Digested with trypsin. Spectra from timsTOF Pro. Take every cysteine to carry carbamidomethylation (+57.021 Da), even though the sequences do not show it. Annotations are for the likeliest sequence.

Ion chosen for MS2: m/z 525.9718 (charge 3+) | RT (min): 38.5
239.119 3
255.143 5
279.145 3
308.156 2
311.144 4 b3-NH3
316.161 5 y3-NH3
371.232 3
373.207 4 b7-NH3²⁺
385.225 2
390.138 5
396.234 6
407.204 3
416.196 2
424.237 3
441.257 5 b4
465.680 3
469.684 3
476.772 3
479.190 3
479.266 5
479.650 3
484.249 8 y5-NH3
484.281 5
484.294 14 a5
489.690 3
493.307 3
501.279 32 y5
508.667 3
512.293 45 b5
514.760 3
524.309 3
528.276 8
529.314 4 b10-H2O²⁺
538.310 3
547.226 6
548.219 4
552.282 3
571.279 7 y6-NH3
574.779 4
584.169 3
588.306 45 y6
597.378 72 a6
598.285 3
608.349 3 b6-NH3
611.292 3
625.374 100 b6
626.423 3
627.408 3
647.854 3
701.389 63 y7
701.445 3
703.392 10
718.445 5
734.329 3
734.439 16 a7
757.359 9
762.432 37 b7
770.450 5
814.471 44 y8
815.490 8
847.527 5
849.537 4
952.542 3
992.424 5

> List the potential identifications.
RGNLAIHLISPAGTR - 99%

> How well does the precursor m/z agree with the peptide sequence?
The theoretical value, m/z 525.9741, yields a relative error of -4.4 ppm.

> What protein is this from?
Furin (paired basic amino acid cleaving enzyme) a (A0A8C9Y5I6, Sander lucioperca), residues 509 to 523; number of other genes with the same peptide: 9.

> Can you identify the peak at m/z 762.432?
Peak m/z 762.432 -> b7: the first 7 residues (RGNLAIH), charge 1+.

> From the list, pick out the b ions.
b4, b5, b6 and b7.